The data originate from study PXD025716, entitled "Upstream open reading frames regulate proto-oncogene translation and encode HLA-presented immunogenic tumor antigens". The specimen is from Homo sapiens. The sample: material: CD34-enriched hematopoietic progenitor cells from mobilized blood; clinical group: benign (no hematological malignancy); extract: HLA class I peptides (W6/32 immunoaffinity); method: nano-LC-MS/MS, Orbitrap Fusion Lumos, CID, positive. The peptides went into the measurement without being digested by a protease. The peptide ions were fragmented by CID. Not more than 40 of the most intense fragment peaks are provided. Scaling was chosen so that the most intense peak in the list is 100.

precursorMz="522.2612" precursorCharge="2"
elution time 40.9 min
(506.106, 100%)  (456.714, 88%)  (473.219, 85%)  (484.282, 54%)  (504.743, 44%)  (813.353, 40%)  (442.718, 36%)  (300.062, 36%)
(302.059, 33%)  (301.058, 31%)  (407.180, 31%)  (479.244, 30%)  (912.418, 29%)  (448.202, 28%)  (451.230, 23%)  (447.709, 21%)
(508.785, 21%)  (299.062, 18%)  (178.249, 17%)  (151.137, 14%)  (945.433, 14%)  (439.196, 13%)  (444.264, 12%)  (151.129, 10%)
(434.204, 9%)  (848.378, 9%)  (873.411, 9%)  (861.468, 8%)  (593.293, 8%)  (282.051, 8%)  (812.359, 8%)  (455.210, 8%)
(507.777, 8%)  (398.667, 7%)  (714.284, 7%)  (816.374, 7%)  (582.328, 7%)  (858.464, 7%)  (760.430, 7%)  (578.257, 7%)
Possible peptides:
  SPNYDHVVL: high, 99%
Bonds covered: 4 of 8 | Protein's organism: Homo sapiens | Precursor neutral mass: 1042.508 Da | Order not shown by the fragments: S1-Y4, D5-H6
Ion assignments: 398.667: b7-NH3^2 | 407.180: b7^2 | 447.709: b8-H2O^2 | 448.202: b8-NH3^2 | 451.230: internal DHVV | 456.714: b8^2 | 582.328: y5 | 714.284: b6 | 813.353: b7 | 912.418: b8
Looks chimeric with: VPDEHFSTL, 2+, precursor 522.75. Ions: 578.257: b5 | 812.359: b7 | 848.378: y7 | 945.433: y8